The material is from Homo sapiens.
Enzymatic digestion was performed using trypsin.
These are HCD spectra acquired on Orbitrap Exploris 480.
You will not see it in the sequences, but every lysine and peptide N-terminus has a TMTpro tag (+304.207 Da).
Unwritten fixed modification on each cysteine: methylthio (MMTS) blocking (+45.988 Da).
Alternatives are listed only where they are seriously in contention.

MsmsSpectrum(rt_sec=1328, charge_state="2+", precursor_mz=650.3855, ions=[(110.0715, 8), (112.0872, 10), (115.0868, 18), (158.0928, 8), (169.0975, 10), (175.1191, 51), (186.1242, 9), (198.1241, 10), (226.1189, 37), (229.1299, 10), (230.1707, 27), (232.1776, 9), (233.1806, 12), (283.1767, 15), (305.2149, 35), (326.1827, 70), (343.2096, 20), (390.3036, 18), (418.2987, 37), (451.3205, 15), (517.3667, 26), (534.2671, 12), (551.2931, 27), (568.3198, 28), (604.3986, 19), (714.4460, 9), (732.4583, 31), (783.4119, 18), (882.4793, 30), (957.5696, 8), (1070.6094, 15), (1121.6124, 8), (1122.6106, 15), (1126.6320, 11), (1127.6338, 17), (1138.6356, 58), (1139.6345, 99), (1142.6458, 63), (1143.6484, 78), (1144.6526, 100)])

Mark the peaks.
175.12 y1 +R
343.21 y3 +PA
568.32 y5 +PQ
783.41 y7 +SQ
882.48 y8 +V
418.30 b1 +I
517.37 b2 +V
604.40 b3 +S
732.46 b4 +Q
957.57 b6 +PQ
158.09 y1-NH3
229.13 y2-NH3
326.18 y3-NH3
551.29 y5-NH3
714.45 b4-H2O
390.30 a1
112.09 R-NH3 immonium
305.21 intact tag

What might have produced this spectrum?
{"IVSQPQPAR": "99%"}

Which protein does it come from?
Cell division cycle and apoptosis regulator protein 1 (CCAR1, Q8IX12), residues 285 to 293.

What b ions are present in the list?
b1, b2, b3, b4 and b6.